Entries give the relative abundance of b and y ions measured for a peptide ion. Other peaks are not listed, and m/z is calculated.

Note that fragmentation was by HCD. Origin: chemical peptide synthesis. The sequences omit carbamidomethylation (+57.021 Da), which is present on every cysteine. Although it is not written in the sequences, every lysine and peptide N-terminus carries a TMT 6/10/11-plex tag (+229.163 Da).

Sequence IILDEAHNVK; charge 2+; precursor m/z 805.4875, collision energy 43
m/z 343.254 intensiteit 10000 b1
m/z 376.276 intensiteit 5000 y1
m/z 456.338 intensiteit 5098 b2
m/z 475.344 intensiteit 2700 y2
m/z 568.319 intensiteit 800 b8^2+
m/z 569.422 intensiteit 1700 b3
m/z 589.387 intensiteit 4099 y3
m/z 684.449 intensiteit 6401 b4
m/z 726.446 intensiteit 2100 y4
m/z 797.483 intensiteit 1400 y5
m/z 813.492 intensiteit 4199 b5
m/z 884.529 intensiteit 3799 b6
m/z 926.526 intensiteit 800 y6
m/z 1041.553 intensiteit 1000 y7
m/z 1135.631 intensiteit 900 b8

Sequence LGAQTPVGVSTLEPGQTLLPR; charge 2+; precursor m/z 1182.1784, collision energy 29
m/z 272.172 intensiteit 2222 y2
m/z 343.254 intensiteit 2222 b1
m/z 400.276 intensiteit 1111 b2
m/z 471.313 intensiteit 2222 b3
m/z 599.371 intensiteit 5557 b4
m/z 700.419 intensiteit 8887 b5
m/z 881.520 intensiteit 10000 y8
m/z 896.540 intensiteit 2222 b7
m/z 953.562 intensiteit 1111 b8
m/z 1010.563 intensiteit 1111 y9
m/z 1052.630 intensiteit 2222 b9
m/z 1311.727 intensiteit 3333 y12
m/z 1353.794 intensiteit 1111 b12
m/z 1467.817 intensiteit 3333 y14
m/z 1482.837 intensiteit 6665 b13
m/z 1663.938 intensiteit 8887 y16
m/z 1764.985 intensiteit 2222 y17

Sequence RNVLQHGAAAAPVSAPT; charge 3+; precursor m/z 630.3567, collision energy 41
m/z 217.118 intensiteit 10000 y2
m/z 288.155 intensiteit 300 y3
m/z 386.271 intensiteit 200 b1
m/z 420.766 intensiteit 600 b5^2+
m/z 489.296 intensiteit 1300 b6^2+
m/z 500.314 intensiteit 100 b2
m/z 517.806 intensiteit 3601 b7^2+
m/z 553.325 intensiteit 5898 b8^2+
m/z 588.844 intensiteit 7900 b9^2+
m/z 599.383 intensiteit 200 b3
m/z 659.881 intensiteit 4199 b11^2+
m/z 708.407 intensiteit 300 b12^2+
m/z 712.467 intensiteit 300 b4
m/z 757.941 intensiteit 100 b13^2+
m/z 840.525 intensiteit 800 b5
m/z 977.584 intensiteit 200 b6
m/z 1176.680 intensiteit 100 b9
m/z 1247.717 intensiteit 100 b10
m/z 1318.754 intensiteit 300 b11

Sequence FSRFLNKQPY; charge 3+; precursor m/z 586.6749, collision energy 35
m/z 182.081 intensiteit 900 y1
m/z 279.134 intensiteit 10000 y2
m/z 310.690 intensiteit 1899 b3^2+
m/z 377.239 intensiteit 900 b1
m/z 384.224 intensiteit 300 b4^2+
m/z 407.193 intensiteit 100 y3
m/z 440.766 intensiteit 300 b5^2+
m/z 464.271 intensiteit 500 b2
m/z 497.787 intensiteit 600 b6^2+
m/z 620.372 intensiteit 200 b3
m/z 647.877 intensiteit 1100 y8^2+
m/z 676.416 intensiteit 1100 b7^2+
m/z 691.393 intensiteit 900 y9^2+
m/z 740.445 intensiteit 900 b8^2+
m/z 764.450 intensiteit 700 y4
m/z 767.440 intensiteit 100 b4
m/z 878.493 intensiteit 700 y5
m/z 880.524 intensiteit 100 b5
m/z 991.577 intensiteit 200 y6
m/z 994.567 intensiteit 400 b6
m/z 1138.646 intensiteit 200 y7